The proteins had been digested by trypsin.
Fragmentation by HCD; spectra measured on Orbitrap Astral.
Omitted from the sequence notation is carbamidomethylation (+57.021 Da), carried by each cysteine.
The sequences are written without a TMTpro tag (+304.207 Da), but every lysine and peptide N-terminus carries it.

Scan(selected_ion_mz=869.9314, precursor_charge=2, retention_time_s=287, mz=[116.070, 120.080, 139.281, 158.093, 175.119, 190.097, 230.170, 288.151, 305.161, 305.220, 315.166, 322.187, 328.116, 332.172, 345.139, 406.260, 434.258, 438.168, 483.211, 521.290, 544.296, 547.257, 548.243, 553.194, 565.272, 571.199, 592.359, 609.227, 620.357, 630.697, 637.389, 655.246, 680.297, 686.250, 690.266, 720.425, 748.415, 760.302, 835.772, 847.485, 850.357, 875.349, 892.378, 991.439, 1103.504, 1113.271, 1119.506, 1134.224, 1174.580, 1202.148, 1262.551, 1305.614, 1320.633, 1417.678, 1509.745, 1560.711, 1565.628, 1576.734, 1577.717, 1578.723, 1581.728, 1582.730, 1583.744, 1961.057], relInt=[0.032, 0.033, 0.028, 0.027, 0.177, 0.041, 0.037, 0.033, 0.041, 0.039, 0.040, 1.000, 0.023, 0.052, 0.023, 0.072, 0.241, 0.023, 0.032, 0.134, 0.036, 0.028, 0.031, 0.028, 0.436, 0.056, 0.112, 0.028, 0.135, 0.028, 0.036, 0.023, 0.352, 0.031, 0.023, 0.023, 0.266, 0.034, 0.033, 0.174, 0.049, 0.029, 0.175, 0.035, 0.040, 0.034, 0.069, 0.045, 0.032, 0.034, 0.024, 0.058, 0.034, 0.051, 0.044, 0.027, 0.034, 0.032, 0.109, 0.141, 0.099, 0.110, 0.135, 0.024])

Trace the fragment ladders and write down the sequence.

The precursor has m/z 869.9314 and charge 2+, which gives a neutral mass of 1737.848 Da.

For the y series, read from the C-terminus and start from water plus a proton (19.018):
y1 175.119: +156.101 = R
y2 322.187: +147.068 = F
y4 565.272: +243.085 = maybe D + Q, or E + N, or G + W; order not shown
y5 680.297: +115.025 = D
y7 892.378: +212.081 = maybe D + P; order not shown
y8 991.439: +99.061 = V
y9 1119.506: +128.067 = Q
y11 1305.614: +186.108 = maybe S + V; order not shown
Subtracting the last y ion from MH+: 433.24 = E with the terminal +304.21

b ladder, starting at 1.007 for a proton, read from the N-terminus:
b1 434.258: +433.251 = E with the terminal +304.21
b2 521.290: +87.032 = S
b3 620.357: +99.067 = V
b4 748.415: +128.058 = Q
b5 847.485: +99.070 = V
b? 1174.580: +327.095 = unidentified residues
b? 1417.678: +243.098 = maybe D + Q, or E + N, or G + W; order not shown
From the last b ion to the whole peptide (MH+, less water): 303.17 = maybe F + R; order not shown

These steps get as far as ESVQV{212.081}D{243.098}FR, leaving the gaps open.

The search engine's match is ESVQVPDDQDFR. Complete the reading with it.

PD weighs 212.080, for the gap of 212.081.
QD weighs 243.086, for the gap of 243.098.
Peptide mass: 1737.849 Da (calculated).

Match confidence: 99%
Peak labels: 322.19 (y2), 565.27 (y4), 680.30 (y5), 748.42 (b4), 434.26 (b1), 175.12 (y1), 892.38 (y7), 847.49 (b5), 620.36 (b3), 521.29 (b2), 592.36 (a3), 406.26 (a1), 1119.51 (y9), 1305.61 (y11), 571.20 (PDDQD internal), 1417.68 (b10), 305.16 (y2-NH3), 315.17 (SVQ internal), 991.44 (y8), 120.08 (imm. F), 1174.58 (b8), 548.24 (y4-NH3), 875.35 (y7-NH3), 547.26 (y4-H2O), 158.09 (y1-NH3), 328.12 (PDD internal), 720.43 (a4)